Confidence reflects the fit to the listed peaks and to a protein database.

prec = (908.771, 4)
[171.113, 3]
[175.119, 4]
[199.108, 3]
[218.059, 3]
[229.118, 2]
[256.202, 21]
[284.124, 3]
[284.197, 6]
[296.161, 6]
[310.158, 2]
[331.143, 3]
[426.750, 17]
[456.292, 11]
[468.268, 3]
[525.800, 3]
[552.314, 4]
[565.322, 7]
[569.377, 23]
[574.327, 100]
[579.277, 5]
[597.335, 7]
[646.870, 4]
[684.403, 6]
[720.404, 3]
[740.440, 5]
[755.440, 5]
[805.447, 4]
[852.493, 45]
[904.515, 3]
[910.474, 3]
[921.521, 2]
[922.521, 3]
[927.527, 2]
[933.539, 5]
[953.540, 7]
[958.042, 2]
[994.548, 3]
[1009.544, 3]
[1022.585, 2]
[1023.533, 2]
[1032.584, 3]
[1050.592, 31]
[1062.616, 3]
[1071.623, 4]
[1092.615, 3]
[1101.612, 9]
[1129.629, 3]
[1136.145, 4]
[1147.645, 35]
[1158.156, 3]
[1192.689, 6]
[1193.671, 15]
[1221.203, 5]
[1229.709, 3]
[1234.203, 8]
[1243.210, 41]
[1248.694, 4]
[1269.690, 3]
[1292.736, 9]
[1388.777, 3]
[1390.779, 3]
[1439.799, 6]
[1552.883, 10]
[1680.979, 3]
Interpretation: [Carbamidomethyl]-LLTQARPQLDVFLKYAKVELTPPTPADIPAIR
Confidence: leaning
Alternative assignments: none in contention
Identified fragments:
m/z 175.119: y1
m/z 456.292: y4
m/z 569.377: y5
m/z 684.403: y6
m/z 755.440: y7
m/z 852.493: y8
m/z 426.750: y8^2+
m/z 953.540: y9
m/z 1050.592: y10
m/z 525.800: y10^2+
m/z 1147.645: y11
m/z 574.327: y11^2+
m/z 1248.694: y12
m/z 171.113: b1
m/z 284.197: b2
m/z 740.440: b6
m/z 1193.671: b10
m/z 597.335: b10^2+
m/z 1292.736: b11
m/z 646.870: b11^2+
m/z 1439.799: b12
m/z 720.404: b12^2+
m/z 1552.883: b13
m/z 1680.979: b14
m/z 922.521: b15^2+
m/z 958.042: b16^2+
m/z 1071.623: b18^2+
m/z 1136.145: b19^2+
m/z 1192.689: b20^2+
m/z 1243.210: b21^2+
m/z 1390.779: b24^2+
m/z 927.527: b24^3+
m/z 468.268: y9-H2O^2+
m/z 1032.584: y10-H2O
m/z 1129.629: y11-H2O
m/z 565.322: y11-H2O^2+
m/z 1062.616: b18-H2O^2+
m/z 1234.203: b21-H2O^2+
m/z 256.202: a2
m/z 904.515: precursor-NH3^4+
m/z 199.108: internal-TP
m/z 229.118: internal-LD
m/z 284.124: internal-PAD
m/z 296.161: internal-TPP
m/z 552.314: internal-FLKY
m/z 579.277: internal-PPTPAD

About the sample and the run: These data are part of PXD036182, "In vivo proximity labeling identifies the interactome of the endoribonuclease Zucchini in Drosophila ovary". The origin of the sample is Drosophila melanogaster. Peptides were generated by digestion with trypsin. The mass spectrometer used was Orbitrap Eclipse, with HCD as the fragmentation method.